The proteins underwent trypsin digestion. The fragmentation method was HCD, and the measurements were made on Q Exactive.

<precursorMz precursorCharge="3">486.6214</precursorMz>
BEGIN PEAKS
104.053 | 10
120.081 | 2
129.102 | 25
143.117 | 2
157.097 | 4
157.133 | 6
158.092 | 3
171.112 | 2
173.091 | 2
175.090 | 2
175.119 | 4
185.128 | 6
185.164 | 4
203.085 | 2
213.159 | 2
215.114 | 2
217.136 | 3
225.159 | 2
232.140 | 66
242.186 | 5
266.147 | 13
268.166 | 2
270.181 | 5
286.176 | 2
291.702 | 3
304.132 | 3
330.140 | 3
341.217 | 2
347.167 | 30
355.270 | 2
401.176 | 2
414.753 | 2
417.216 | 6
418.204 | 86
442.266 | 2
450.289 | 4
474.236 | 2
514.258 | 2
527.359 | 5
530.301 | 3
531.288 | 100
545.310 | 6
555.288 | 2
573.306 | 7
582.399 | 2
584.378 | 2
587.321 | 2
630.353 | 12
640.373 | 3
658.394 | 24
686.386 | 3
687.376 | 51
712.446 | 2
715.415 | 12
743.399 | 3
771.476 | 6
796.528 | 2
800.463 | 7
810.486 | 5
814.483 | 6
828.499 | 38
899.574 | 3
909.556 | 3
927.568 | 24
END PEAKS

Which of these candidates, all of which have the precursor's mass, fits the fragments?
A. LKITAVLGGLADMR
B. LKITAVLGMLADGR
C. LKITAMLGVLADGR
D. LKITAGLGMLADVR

Answer C: LKITAMLGVLADGR.

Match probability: 95%
Labelled peaks: 175.119 y1 | 232.140 y2 | 347.167 y3 | 418.204 y4 | 531.288 y5 | 266.147 y5^2 | 630.353 y6 | 687.376 y7 | 800.463 y8 | 242.186 b2 | 355.270 b3 | 527.359 b5 | 658.394 b6 | 771.476 b7 | 828.499 b8 | 414.753 b8^2 | 927.568 b9 | 158.092 y1-NH3 | 215.114 y2-NH3 | 330.140 y3-NH3 | 401.176 y4-NH3 | 514.258 y5-NH3 | 225.159 b2-NH3 | 810.486 b8-H2O | 909.556 b9-H2O | 899.574 a9 | 129.102 internal GV-CO | 143.117 internal LG-CO | 157.097 internal GV | 157.133 internal LA-CO | 171.112 internal LG | 173.091 internal TA | 175.090 internal AM-CO | 185.128 internal LA | 185.164 internal VL-CO | 203.085 internal AM | 213.159 internal VL | 268.166 internal ITA-H2O | 270.181 internal LGV | 286.176 internal ITA | 304.132 internal TAM | 341.217 internal GVLA | 417.216 internal ITAM | 104.053 immonium M